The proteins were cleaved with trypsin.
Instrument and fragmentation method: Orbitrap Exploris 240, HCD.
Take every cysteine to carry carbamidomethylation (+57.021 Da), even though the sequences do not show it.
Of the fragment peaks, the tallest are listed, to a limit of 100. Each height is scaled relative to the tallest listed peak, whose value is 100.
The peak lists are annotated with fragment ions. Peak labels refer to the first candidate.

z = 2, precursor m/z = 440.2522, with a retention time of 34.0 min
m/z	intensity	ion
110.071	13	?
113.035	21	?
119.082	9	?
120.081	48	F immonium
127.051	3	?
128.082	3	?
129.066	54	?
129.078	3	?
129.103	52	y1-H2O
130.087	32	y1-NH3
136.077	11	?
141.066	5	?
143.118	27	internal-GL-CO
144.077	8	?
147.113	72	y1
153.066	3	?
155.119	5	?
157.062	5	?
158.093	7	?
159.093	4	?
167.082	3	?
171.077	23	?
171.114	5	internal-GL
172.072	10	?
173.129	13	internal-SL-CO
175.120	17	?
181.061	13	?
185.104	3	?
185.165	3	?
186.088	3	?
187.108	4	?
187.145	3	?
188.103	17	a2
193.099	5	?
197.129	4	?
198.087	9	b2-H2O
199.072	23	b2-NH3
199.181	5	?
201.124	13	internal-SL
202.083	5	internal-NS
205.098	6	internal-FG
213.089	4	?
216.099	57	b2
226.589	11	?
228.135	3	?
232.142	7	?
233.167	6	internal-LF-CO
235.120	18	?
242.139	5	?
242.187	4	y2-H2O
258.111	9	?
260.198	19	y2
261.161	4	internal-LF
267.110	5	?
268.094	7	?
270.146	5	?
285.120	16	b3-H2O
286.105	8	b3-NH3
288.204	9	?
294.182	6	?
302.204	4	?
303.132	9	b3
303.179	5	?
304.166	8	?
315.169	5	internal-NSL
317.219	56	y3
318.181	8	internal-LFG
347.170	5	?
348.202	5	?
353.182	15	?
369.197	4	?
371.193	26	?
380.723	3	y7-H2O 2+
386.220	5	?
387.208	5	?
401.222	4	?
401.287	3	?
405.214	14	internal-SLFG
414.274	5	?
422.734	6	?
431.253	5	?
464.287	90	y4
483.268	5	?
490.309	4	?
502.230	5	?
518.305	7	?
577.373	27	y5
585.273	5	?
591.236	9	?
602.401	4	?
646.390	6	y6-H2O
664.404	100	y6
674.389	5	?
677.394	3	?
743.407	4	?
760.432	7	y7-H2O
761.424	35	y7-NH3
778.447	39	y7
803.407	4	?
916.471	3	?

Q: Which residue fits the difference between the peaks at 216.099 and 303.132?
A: gap=87.033; residue=serine (S); residue mass=87.032

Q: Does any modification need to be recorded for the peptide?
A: No, none to report.

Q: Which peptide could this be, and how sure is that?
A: {"TNSLFGLK": "firm"}

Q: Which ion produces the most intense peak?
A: That peak, m/z 664.404, is y6: the last 6 residues (SLFGLK), charge 1+.

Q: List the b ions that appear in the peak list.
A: b2 and b3.

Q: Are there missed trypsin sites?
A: No missed sites.